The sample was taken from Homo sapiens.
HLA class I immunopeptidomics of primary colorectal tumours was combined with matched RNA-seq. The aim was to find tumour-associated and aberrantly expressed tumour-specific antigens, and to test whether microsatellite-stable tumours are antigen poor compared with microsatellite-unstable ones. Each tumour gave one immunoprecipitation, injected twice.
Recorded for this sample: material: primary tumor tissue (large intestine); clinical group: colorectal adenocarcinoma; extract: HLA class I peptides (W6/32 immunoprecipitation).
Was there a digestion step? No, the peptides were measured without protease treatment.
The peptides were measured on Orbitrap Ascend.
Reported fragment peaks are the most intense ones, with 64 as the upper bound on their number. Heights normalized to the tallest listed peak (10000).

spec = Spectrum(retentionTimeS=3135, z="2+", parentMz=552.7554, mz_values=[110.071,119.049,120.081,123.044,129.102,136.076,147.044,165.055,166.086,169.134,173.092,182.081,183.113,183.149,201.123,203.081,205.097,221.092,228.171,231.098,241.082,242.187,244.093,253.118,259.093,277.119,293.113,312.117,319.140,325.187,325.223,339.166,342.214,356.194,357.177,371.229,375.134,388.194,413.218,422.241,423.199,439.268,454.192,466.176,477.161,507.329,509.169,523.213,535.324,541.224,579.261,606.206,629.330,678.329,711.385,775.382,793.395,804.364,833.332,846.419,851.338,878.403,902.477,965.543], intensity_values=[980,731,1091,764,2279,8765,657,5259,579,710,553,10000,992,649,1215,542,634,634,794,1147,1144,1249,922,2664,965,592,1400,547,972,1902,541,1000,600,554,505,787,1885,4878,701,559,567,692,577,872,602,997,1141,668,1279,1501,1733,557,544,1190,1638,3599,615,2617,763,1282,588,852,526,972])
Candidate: EEAPVLM[Oxidation]HY
How sure: 0.99
Theoretical neutral mass: 1103.4957 Da
Mass error: +0.5 ppm
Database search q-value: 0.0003
From protein: Prostaglandin G/H synthase 1 (PTGS1, P23219)
Location: 266-274
Protein's organism: Homo sapiens
Measured neutral mass: 1103.496 Da
Residues whose order the peaks leave open: none
Identified fragments: 182.081: y1 | 136.076: imm(Y) | 388.194: y6++ | 775.382: y6 | 579.261: y4 | 711.385: y6-CH4SO | 846.419: y7 | 678.329: y5 | 231.098: a2 | 241.082: b2-H2O | 110.071: imm(H) | 319.140: y2 | 259.093: b2 | 466.176: y3 | 356.194: y6-CH4SO++ | 312.117: b3-H2O